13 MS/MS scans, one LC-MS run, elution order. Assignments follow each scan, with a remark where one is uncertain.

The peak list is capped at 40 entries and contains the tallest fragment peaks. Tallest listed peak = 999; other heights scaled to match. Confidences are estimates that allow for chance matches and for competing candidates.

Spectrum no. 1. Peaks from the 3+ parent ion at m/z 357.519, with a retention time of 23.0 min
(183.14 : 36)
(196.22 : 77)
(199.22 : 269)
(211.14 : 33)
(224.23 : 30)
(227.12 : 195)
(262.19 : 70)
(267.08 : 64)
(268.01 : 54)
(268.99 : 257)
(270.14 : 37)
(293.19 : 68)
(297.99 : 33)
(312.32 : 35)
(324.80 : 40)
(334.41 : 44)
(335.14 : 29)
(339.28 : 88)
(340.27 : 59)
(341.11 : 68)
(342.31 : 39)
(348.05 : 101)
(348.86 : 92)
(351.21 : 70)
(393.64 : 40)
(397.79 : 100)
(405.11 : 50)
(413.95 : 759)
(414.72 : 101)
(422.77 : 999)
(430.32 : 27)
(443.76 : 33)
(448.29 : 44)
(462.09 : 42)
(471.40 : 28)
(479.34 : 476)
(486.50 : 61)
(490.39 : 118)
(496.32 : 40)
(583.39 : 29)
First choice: LLQMHAN[Deamidated]SR 85%
Theoretical neutral mass: 1069.5339 Da; Intensity explained: 62%; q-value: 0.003; Observed mass: 1069.535 Da; Order taken from the database: Q3-M4, S8-R9
Peak labels: 199.22 a2, 227.12 b2, 262.19 y2, 293.19 y5 2+, 348.05 b6 2+, 413.95 y7-H2O 2+, 422.77 y7 2+, 448.29 y4, 479.34 y8 2+

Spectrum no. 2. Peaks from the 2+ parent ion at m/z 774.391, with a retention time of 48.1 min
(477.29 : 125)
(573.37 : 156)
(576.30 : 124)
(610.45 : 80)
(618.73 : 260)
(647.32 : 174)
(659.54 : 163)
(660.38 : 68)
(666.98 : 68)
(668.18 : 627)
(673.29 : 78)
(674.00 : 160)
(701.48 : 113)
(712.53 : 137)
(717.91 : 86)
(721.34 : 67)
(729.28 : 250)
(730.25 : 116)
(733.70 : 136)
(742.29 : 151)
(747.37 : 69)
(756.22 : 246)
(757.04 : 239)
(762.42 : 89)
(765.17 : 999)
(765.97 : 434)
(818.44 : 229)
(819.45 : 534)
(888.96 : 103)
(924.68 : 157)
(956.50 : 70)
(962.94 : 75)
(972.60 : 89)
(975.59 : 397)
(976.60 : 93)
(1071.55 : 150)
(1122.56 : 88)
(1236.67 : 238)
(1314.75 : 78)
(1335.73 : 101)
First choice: IVVNM[Oxidation]GVGDAVQN[Deamidated]SK 70% or IVVNM[Oxidation]GVGDAVQ[Deamidated]NSK 25%
The fragments leave the site open.
Observed mass: 1546.767 Da
Peak labels, taking the likeliest candidate: 477.29 y4, 573.37 b5, 576.30 y5, 647.32 y6, 659.54 y13-H2O 2+, 668.18 y13 2+, 712.53 b7-NH3, 717.91 y14 2+, 729.28 b7, 730.25 b7 isotope, 762.42 y7, 765.17 prec-H2O 2+, 819.45 y8, 972.60 b10, 975.59 y10, 976.60 y10 isotope, 1071.55 b11, 1122.56 y11, 1236.67 y12, 1314.75 b13, 1335.73 y13

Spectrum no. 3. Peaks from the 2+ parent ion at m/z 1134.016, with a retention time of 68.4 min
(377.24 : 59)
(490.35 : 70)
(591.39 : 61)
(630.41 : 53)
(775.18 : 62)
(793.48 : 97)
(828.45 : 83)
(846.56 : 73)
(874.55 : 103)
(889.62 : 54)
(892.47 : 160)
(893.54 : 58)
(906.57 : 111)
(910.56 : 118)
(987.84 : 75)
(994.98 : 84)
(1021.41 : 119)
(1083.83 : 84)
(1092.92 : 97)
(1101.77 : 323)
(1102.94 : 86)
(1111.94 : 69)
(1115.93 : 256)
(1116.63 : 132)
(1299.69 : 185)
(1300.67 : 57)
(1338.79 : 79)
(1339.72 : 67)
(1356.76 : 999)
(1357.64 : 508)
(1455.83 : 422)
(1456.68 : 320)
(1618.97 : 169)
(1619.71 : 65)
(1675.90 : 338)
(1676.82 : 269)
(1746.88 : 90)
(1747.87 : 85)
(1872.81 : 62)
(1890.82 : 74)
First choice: M[Oxidation]IGTTAGYVGYDDNSNTLTEK selected as M+1 98%
Theoretical neutral mass: 2265.0107 Da; Intensity explained: 71%; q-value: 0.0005; Observed mass: 2266.017 Da (M+1 peak); Order taken from the database: M1-T5, Y11-D12, N14-T17, T19-K21
Peak labels: 377.24 y3, 490.35 y4, 630.41 b7-H2O, 793.48 b8-H2O, 889.62 y8-NH3, 892.47 b9-H2O, 906.57 y8, 910.56 b9, 1021.41 y9, 1299.69 y11, 1300.67 y11 isotope, 1338.79 y12-H2O, 1356.76 y12, 1357.64 y12 isotope, 1455.83 y13, 1456.68 y13 isotope, 1618.97 y14, 1675.90 y15, 1676.82 y15 isotope, 1746.88 y16, 1747.87 y16 isotope, 1872.81 b18-NH3

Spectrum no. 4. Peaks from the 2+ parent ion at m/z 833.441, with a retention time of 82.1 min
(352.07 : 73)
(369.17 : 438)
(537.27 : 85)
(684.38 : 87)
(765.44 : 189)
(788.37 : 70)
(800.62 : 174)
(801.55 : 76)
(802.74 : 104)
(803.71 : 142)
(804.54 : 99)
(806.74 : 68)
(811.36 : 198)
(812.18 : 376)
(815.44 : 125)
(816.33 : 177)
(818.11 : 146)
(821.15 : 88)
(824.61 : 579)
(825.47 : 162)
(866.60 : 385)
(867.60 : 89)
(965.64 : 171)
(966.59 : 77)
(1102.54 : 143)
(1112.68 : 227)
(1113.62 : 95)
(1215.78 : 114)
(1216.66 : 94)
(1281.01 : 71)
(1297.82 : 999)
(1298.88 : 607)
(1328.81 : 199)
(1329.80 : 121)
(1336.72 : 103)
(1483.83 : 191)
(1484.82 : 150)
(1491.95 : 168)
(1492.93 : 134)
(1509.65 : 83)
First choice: [Delta:H(2)C(2)]-RADGQFVTGGSILYR 80%
Observed mass: 1664.867 Da
Peak labels: 352.07 b3-NH3, 369.17 b3, 537.27 b5-NH3, 684.38 b6-NH3, 765.44 y7, 800.62 b7, 801.55 b7 isotope, 824.61 prec-H2O 2+, 866.60 y8, 867.60 y8 isotope, 965.64 y9, 966.59 y9 isotope, 1102.54 b11, 1112.68 y10, 1113.62 y10 isotope, 1215.78 b12, 1216.66 b12 isotope, 1297.82 y12, 1298.88 y12 isotope, 1328.81 b13, 1329.80 b13 isotope, 1483.83 y14, 1484.82 y14 isotope, 1491.95 b14, 1492.93 b14 isotope

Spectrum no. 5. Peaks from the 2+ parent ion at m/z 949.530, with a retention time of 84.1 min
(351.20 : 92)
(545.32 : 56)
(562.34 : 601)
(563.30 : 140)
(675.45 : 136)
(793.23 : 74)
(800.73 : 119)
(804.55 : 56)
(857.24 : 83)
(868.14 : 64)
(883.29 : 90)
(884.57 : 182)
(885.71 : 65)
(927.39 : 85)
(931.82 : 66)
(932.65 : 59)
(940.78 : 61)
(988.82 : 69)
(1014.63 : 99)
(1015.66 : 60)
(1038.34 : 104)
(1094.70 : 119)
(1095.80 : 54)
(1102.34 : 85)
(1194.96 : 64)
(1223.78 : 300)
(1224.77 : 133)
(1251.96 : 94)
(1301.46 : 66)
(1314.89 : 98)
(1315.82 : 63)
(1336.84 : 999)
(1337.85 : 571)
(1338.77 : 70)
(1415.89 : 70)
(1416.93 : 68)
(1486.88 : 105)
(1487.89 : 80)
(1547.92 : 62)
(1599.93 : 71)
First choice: unassigned
Observed mass: 1897.045 Da

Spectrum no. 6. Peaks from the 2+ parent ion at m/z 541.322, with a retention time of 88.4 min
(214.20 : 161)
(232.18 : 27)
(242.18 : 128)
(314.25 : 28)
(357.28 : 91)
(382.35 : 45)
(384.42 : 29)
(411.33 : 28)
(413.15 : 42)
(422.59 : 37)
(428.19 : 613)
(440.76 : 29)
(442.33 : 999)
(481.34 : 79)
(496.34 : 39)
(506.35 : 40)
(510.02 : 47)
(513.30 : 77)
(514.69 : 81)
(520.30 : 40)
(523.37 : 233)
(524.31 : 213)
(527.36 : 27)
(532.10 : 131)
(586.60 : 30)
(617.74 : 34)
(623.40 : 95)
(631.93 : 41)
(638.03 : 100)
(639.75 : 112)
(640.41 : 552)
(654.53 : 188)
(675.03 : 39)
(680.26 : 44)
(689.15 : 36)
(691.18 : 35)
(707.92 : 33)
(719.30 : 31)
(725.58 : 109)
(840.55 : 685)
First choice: [Carbamidomethyl]-AIDALVPIGR 70%
Observed mass: 1080.629 Da
Peak labels: 214.20 a2 or y2-H2O, 232.18 y2, 242.18 b2, 357.28 b3, 428.19 b4, 442.33 y4, 523.37 b5-H2O, 623.40 b6-NH3, 640.41 b6, 654.53 y6, 725.58 y7, 840.55 y8

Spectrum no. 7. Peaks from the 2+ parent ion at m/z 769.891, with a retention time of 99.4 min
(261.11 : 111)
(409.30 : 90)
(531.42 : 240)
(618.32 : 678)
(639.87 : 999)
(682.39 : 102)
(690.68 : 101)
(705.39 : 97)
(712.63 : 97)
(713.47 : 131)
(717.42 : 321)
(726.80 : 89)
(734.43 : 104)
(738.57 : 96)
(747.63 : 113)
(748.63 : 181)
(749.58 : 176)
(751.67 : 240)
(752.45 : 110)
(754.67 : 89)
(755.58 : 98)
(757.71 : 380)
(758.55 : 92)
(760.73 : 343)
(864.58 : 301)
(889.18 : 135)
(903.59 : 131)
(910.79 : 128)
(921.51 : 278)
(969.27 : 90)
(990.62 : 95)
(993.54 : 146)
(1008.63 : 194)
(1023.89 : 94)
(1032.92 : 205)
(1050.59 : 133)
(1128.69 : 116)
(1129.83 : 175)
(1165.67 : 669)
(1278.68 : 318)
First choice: IFLN[Deamidated]GEFVSPSEAK 99%
Theoretical neutral mass: 1537.7664 Da; Intensity explained: 61%; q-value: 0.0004; Observed mass: 1537.767 Da; Order taken from the database: P10-K14
Peak labels: 261.11 b2, 531.42 y5, 618.32 y6, 639.87 y12 2+, 713.47 y13 2+, 717.42 y7, 760.73 prec-H2O 2+, 864.58 y8, 903.59 b8-H2O, 921.51 b8, 990.62 b9-H2O, 993.54 y9, 1008.63 b9, 1050.59 y10, 1165.67 y11, 1278.68 y12

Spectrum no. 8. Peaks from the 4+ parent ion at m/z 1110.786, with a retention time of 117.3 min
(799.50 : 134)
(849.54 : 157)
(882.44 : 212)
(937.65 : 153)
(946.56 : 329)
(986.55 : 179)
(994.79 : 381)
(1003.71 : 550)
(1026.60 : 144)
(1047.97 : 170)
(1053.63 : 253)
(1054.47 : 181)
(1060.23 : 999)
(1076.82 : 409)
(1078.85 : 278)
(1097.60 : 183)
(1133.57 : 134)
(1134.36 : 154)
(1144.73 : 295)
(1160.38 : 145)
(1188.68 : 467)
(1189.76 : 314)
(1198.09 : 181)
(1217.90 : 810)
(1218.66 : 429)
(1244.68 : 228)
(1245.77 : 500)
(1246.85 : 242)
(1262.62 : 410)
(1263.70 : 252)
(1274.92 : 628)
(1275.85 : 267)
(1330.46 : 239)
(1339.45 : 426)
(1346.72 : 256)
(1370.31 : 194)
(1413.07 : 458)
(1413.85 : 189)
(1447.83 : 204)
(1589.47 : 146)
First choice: ELKEEHGYFEPQQFENPANPEVHELTTGPELLQQFEGK selected as M+1 75% or ELKEEHGYFEPQQFENPAN[Deamidated]PEVHELTTGPELLQQFEGK 5%
A deamidated peptide is hard to tell from a heavier isotope of the unmodified one.
Observed mass: 4439.115 Da (M+1 peak)
Peak labels, taking the likeliest candidate: 849.54 y7, 946.56 b15 2+, 986.55 b8, 1003.71 b16 2+, 1060.23 y28 3+, 1076.82 y19 2+, 1133.57 b9, 1144.73 b19 2+, 1188.68 y10, 1189.76 y10 isotope, 1217.90 y22 2+, 1244.68 b10-H2O, 1245.77 y11, 1246.85 y11 isotope, 1262.62 b10, 1263.70 b10 isotope, 1274.92 y23 2+, 1339.45 y24 2+, 1346.72 y12, 1413.07 y25 2+ or b36 3+, 1447.83 y13, 1589.47 y28 2+

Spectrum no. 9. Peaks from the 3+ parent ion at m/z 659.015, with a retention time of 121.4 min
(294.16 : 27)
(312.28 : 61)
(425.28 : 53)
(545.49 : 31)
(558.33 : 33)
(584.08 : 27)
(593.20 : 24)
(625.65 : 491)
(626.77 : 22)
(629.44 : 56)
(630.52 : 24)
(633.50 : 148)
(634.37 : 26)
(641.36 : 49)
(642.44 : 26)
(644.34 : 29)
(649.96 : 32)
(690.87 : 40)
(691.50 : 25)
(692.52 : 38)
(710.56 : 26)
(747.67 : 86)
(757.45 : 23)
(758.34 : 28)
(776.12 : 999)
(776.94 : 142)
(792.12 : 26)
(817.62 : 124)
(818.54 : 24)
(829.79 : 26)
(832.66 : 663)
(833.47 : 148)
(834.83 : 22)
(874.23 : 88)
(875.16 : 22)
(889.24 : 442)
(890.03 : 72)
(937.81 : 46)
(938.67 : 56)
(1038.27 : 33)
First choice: TPILGLDVWEH[Carbamidomethyl]AYYLK 55% or TPILGLDVWE[Carbamidomethyl]HAYYLK 5%
The fragments leave the site open.
Observed mass: 1974.023 Da
Peak labels, taking the likeliest candidate: 312.28 b3, 425.28 b4, 584.08 y8 2+, 625.65 y15 3+, 633.50 y9 2+, 690.87 y10 2+, 710.56 b7, 747.67 y11 2+, 776.12 y12 2+, 832.66 y13 2+, 889.24 y14 2+

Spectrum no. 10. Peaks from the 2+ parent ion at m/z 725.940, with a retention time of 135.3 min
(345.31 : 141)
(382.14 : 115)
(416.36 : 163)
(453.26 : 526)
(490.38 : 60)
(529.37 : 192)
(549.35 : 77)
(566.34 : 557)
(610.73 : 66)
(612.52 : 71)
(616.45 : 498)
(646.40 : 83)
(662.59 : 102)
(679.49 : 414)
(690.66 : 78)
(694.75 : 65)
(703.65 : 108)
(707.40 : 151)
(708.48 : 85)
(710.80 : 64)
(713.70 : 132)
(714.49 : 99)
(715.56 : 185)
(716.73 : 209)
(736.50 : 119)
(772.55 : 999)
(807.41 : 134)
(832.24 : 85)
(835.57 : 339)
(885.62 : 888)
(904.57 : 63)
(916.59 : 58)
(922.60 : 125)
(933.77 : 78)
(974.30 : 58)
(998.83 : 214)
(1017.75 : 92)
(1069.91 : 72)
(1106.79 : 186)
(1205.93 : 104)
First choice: [Delta:H(2)C(2)]-LGANAILGVSIAVAR 85%
Theoretical neutral mass: 1449.8667 Da; Intensity explained: 77%; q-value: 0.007; Observed mass: 1449.865 Da; Order taken from the database: L1-N4, A14-R15
Peak labels: 345.31 y3, 382.14 b4, 416.36 y4, 453.26 b5, 529.37 y5, 549.35 b6-NH3, 566.34 b6, 616.45 y6, 679.49 b7, 715.56 y7, 736.50 b8, 772.55 y8, 835.57 b9, 885.62 y9, 904.57 b10-H2O, 922.60 b10, 998.83 y10, 1017.75 b11-H2O, 1069.91 y11, 1106.79 b12, 1205.93 b13

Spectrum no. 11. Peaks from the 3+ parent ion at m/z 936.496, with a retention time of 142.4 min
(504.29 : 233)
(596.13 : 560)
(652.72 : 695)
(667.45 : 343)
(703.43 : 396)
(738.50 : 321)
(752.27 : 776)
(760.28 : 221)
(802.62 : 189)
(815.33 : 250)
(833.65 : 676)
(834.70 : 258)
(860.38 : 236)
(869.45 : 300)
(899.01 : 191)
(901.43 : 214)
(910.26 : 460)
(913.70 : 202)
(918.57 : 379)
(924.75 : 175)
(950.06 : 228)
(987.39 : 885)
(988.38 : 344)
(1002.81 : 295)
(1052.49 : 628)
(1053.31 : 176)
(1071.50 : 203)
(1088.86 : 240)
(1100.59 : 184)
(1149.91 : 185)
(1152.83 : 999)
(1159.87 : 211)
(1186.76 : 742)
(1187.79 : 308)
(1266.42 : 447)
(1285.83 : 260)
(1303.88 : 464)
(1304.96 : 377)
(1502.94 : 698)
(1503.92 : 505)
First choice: RVSPFFVPM[Oxidation]LIPDMATGQVSIDLGAK selected as M+2 80% or RVSPFFVP[Oxidation]MLIPDMATGQVSIDLGAK selected as M+2 5%
The fragments leave the site open.
Observed mass: 2806.466 Da (M+2 peak)
Peak labels, taking the likeliest candidate: 596.13 b10 2+, 652.72 b11 2+, 703.43 y7 or y14 2+, 752.27 y15 2+, 802.62 y8, 815.33 b14-H2O 2+, 833.65 b7, 834.70 b7 isotope, 910.26 b16 2+, 913.70 b8-NH3 or y9-NH3, 987.39 y19 2+, 1002.81 b18 2+, 1052.49 b19 2+, 1088.86 y11, 1159.87 y12, 1266.42 b23 2+, 1285.83 b11-H2O or b24-H2O 2+, 1303.88 b11, 1304.96 b11 isotope, 1502.94 y15, 1503.92 y15 isotope

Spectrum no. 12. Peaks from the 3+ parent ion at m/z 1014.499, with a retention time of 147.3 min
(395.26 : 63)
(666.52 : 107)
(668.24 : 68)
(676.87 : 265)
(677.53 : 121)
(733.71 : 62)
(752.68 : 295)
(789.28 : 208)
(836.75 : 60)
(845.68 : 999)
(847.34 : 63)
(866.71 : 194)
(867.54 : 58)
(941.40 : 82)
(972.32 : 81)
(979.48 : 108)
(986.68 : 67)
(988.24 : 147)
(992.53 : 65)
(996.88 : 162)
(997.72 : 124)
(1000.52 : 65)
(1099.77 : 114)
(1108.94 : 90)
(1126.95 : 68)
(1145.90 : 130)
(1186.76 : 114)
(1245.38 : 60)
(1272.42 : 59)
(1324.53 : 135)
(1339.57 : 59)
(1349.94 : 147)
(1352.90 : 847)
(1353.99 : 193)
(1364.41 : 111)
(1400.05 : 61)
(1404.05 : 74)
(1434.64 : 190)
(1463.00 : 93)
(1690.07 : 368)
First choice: [Carbamidomethyl]-TLDIGGDKELSYLNLPEEMNPFLGYR 35% or TLDIGGDK[Carbamidomethyl]ELSYLNLPEEMNPFLGYR 10% or TLDIGGD[Carbamidomethyl]KELSYLNLPEEMNPFLGYR 5% or TLD[Carbamidomethyl]IGGDKELSYLNLPEEMNPFLGYR 5%
The fragments leave the site open.
Observed mass: 3040.475 Da
Peak labels, taking the likeliest candidate: 666.52 b12-H2O 2+, 733.71 y12 2+, 752.68 y6, 789.28 b14 2+, 836.75 b15-H2O 2+, 845.68 b15 2+, 847.34 y14 2+, 866.71 y7, 867.54 y7 isotope, 972.32 y16 2+, 986.68 b9, 997.72 y8, 1099.77 b10, 1126.95 y9, 1145.90 b20 2+, 1186.76 b11, 1324.53 b23 2+, 1349.94 b12, 1352.90 y11, 1353.99 y11 isotope, 1434.64 b25 2+, 1463.00 b13, 1690.07 b15

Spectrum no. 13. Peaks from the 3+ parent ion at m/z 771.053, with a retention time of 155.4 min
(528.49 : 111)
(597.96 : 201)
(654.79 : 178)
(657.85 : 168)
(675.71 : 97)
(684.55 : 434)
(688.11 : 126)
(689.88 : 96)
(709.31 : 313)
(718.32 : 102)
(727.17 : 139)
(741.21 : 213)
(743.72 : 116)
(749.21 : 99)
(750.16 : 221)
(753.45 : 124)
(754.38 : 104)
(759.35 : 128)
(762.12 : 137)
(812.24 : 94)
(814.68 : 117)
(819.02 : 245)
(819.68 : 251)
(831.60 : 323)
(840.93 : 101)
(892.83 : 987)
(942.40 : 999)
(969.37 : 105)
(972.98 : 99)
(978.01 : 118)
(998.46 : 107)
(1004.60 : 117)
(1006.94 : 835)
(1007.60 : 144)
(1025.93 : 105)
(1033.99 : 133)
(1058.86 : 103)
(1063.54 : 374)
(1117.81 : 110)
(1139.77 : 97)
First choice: unknown
Observed mass: 2310.137 Da

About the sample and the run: Organism: Staphylococcus aureus subsp. aureus str. Newman. Sample conditions: strain: Newman; material: cells; medium: chemically defined medium without methionine; treatment: methionine addition after methionine deprivation; dose: 10 mM methionine; time: 60 min after methionine addition; method: Orbitrap Elite, label-free. Proteins were subjected to digestion with trypsin. Fragmentation by CID. Fragment tolerance: 0.5 m/z.